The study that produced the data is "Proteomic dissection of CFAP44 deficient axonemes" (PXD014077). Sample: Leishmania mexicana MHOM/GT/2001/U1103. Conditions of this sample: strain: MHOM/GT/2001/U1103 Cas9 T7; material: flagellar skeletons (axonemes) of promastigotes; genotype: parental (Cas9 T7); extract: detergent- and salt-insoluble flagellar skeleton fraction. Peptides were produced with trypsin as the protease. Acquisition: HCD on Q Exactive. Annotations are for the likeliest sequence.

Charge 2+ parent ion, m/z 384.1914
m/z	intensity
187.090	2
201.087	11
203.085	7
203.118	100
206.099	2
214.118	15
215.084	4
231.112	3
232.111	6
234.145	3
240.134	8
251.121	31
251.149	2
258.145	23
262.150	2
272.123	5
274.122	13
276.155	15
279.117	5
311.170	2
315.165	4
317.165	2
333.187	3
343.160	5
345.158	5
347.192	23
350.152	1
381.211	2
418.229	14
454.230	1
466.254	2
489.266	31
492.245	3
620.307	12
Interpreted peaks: 276.155 (y2+ +EK), 347.192 (y3+ +A), 418.229 (y4+ +A), 489.266 (y5+ +A), 620.307 (y6+ +M), 279.117 (b2+ +FM), 350.152 (b3+ +A), 258.145 (y2-H2O+), 251.121 (a2+), 201.087 (internal AE), 203.085 (internal MA), 214.118 (internal AAA), 272.123 (internal AAE), 274.122 (internal MAA), 343.160 (internal AAAE), 345.158 (internal MAAA)
Top candidate: FMAAAEK
Reliability: 0.99
PTMs: none; Calculated monoisotopic mass: 766.3684 Da; Precursor mass error: -0.1 ppm; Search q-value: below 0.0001; Protein match: Uncharacterized protein (LMXM_22_0730, E9AVQ7); Position in protein: 233-239; Taxon: Leishmania mexicana